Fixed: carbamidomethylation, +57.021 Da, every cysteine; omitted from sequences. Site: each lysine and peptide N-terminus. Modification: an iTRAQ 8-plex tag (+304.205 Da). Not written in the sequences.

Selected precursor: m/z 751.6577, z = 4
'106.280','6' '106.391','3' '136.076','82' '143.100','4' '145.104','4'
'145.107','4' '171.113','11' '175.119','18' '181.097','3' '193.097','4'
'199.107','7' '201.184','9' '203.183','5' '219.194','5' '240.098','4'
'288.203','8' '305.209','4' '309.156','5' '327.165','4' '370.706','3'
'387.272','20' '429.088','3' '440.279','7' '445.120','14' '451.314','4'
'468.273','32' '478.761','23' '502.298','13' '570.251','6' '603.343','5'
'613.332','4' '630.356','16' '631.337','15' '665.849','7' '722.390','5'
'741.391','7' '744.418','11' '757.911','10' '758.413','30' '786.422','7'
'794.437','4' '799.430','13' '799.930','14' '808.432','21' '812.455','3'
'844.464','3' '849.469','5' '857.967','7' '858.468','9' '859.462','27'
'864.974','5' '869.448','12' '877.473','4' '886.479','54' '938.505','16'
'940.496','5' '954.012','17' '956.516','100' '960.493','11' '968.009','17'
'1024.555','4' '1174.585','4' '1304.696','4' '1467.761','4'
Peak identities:
| m/z | ion |
|---|---|
| 175.119 | y1 |
| 288.203 | y2 |
| 387.272 | y3 |
| 502.298 | y4 |
| 630.356 | y5 |
| 758.413 | y6 |
| 859.462 | y7 |
| 956.516 | y8 |
| 478.761 | y8^2+ |
| 468.273 | b1 |
| 631.337 | b2 |
| 744.418 | b3 |
| 960.493 | b5 |
| 1174.585 | b7 |
| 665.849 | b8^2+ |
| 722.390 | b9^2+ |
| 757.911 | b10^2+ |
| 808.432 | b11^2+ |
| 857.967 | b12^2+ |
| 886.479 | b13^2+ |
| 968.009 | b14^2+ |
| 1024.555 | b15^2+ |
| 741.391 | y6-17 |
| 370.706 | y6-18^2+ |
| 938.505 | y8-18 |
| 613.332 | b2-18 |
| 799.430 | b11-18^2+ |
| 877.473 | b13-18^2+ |
| 440.279 | a1 |
| 603.343 | a2 |
| 171.113 | int(PT-28) |
| 181.097 | int(PT-18) |
| 199.107 | int(PT) |
| 309.156 | int(PTQ-18) |
| 327.165 | int(PTQ) |
| 570.251 | int(PTQQD) |
| 136.076 | Imm-Y |
| 305.209 | tag ion |
| 799.930 | b11-18^2+ M+1 |
| 858.468 | b12^2+ M+1 |
Shortlist:
- YYLTDVDRIATVGYLPTQQDVLR: 99%
Modified residues: only the fixed ones | Chemical formula: C129[13C]7H215N34[15N]O41 | Calculated mass: 3002.6020 Da | Error: -0.1 ppm | Intensity explained: 83% | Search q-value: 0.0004 | Order not shown by the fragments: T4-D5, V6-D7

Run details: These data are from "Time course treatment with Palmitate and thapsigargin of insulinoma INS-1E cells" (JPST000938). This one is from Rattus rattus. Conditions of this sample: material: INS-1E insulinoma cells; strain: INS-1E. The proteins were cleaved with trypsin. Spectra from LTQ Orbitrap Velos, fragmentation method HCD.